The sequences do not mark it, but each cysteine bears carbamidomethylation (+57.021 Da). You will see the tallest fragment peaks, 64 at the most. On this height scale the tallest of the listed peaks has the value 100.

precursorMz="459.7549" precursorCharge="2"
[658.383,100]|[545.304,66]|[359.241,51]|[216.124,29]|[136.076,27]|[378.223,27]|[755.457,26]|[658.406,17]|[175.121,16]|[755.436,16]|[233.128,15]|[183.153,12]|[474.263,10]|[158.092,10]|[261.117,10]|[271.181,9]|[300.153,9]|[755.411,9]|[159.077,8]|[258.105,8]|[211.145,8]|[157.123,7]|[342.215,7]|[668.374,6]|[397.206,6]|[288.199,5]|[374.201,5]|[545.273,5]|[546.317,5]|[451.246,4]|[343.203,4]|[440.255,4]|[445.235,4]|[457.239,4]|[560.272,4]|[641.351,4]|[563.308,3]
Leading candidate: YPLADALR (almost certain)
Mods: none; Precursor mass error: -2.0 ppm; Matched intensity: 73%; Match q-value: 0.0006; Order not fixed by the main ion series: none
Fragment matches: imm(Y) at 136.08 | y1-NH3 at 158.09 | y1 at 175.12 | internal PL at 211.15 | a2 at 233.13 | internal ADA at 258.11 | y2-NH3 at 271.18 | y2 at 288.20 | internal LAD at 300.15 | y3-NH3 at 342.22 | y3 at 359.24 | b3 at 374.20 | y7++ at 378.22 | internal PLAD at 397.21 | precursor-NH3++ at 451.25 | y4-NH3 at 457.24 | y4 at 474.26 | y5 at 545.30 | b5 at 560.27 | y6-NH3 at 641.35 | y6 at 658.38 | y7 at 755.44

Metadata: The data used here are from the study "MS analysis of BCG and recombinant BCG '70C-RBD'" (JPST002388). The sample was digested using trypsin. Acquired on TripleTOF 5600.